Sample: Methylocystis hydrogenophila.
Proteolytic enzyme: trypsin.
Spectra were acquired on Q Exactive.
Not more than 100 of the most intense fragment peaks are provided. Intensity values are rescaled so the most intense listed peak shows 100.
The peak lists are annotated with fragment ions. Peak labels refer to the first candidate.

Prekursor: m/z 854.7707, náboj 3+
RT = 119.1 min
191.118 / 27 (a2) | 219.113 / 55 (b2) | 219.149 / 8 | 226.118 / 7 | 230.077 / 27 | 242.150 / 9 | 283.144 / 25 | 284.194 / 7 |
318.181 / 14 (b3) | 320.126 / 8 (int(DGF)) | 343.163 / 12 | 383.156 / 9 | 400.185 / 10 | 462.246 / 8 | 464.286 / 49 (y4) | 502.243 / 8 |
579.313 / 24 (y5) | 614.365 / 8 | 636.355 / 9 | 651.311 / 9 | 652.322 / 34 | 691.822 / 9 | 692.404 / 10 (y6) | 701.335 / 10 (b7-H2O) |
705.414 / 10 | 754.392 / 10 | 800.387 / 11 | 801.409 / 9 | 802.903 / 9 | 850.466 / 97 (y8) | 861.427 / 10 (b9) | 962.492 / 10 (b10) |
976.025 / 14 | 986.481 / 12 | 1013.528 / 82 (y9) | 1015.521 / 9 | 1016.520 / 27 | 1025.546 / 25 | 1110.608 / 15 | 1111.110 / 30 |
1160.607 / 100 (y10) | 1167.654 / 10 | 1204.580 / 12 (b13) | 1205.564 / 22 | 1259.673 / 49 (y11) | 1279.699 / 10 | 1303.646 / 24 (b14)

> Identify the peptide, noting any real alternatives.
1. FAVWGGTAATAGNVVFYGTLDGFIK	very high